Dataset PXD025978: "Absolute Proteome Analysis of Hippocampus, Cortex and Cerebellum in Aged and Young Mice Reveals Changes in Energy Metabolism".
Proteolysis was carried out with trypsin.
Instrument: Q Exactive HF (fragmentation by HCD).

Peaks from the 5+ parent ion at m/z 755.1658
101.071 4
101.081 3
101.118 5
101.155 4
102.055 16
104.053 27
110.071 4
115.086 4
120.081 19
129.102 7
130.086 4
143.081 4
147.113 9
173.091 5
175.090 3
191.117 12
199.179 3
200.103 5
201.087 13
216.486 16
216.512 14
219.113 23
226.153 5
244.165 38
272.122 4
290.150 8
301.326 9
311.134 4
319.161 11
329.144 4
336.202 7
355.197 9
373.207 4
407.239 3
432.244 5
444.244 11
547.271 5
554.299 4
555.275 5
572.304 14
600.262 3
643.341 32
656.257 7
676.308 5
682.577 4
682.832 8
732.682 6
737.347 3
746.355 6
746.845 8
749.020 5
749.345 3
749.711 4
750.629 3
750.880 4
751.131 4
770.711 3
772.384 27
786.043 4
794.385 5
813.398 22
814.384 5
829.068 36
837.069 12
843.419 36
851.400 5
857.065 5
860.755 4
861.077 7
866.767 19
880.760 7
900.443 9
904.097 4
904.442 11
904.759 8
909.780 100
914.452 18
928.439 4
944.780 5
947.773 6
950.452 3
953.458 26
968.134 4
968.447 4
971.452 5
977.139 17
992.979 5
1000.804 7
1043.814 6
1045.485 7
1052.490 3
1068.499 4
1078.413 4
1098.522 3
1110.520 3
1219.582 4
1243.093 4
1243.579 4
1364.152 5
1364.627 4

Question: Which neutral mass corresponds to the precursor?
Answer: From (m/z − 1.00728) × 5 we get 3770.793 Da.

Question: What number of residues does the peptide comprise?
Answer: Residues: 33.

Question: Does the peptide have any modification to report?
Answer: Modifications to report: none.

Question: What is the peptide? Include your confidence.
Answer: FAAPAQPEEERRPRPHDEELEIEMAAEAQAEPK
P(correct): 99%

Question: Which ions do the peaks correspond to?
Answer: Q immonium (101.07), E immonium (102.06), M immonium (104.05), H immonium (110.07), int AA-CO (115.09), F immonium (120.08), y(1)-H2O (129.10), y(1)-NH3 (130.09), int AA (143.08), y(1) (147.11), int AE-CO (173.09), a(2) (191.12), int AQ (200.10), int AE (201.09), b(2) (219.11), y(2)-H2O (226.15), y(2) (244.17), int AAE (272.12), b(3) (290.15), int EAQ-H2O (311.13), int EAQ (329.14), y(3)-H2O (355.20), y(3) (373.21), y(4) (444.24), y(5)-H2O (554.30), y(5)-NH3 (555.28), y(5) (572.30), y(6) (643.34), b(12)-H2O++ (682.83), y(7) (772.38), b(20)+++ (786.04), b(8)-H2O (794.39), b(21)+++ (829.07), y(8) (843.42), b(22)+++ (866.77), b(23)+++ (909.78), y(9) (914.45), b(24)+++ (953.46), b(25)+++ (977.14), b(17)++ (992.98), b(26)+++ (1000.80), b(27)+++ (1043.81), y(10) (1045.49), b(21)++ (1243.09), b(23)++ (1364.15)

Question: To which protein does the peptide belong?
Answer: Microtubule-associated protein 2 (Map2, P20357), residues 1317 to 1349.